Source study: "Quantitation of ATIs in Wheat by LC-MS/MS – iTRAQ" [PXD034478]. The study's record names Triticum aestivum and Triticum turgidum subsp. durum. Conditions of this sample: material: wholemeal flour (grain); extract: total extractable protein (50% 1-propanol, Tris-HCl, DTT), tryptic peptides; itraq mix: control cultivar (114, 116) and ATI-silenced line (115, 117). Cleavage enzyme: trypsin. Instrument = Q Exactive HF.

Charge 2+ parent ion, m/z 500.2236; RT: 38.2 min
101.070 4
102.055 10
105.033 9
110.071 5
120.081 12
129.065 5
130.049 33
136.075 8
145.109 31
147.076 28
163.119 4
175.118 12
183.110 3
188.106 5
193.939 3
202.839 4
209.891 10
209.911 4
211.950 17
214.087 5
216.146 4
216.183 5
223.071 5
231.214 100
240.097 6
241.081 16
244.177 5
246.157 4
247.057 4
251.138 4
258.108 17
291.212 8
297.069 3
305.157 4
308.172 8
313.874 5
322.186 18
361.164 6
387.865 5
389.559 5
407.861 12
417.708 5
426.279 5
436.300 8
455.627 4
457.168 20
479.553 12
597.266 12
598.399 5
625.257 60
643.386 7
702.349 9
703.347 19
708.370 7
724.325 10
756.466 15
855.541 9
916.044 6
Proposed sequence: (itraq4)-YC(mmts)PAVEQ
How sure: 95%
Could also be: none in contention
Chemical formula: C40[13C]3H66N9[15N]O13S2
Calculated mass: 998.4323 Da
Share of listed intensity explained: 37%
Backbone bonds with an ion: 5 of 6
Neutral mass: 998.433 Da
Peptide ends: one end was not made by the enzyme
Annotated peaks: 147.076 y1, 308.172 b1, 457.168 b2, 625.257 b4, 724.325 b5, 129.065 y1-H2O, 130.049 y1-NH3, 258.108 y2-H2O, 597.266 a4, 101.070 Imm-Q, 102.055 Imm-E, 136.075 Imm-Y, 145.109 tag ion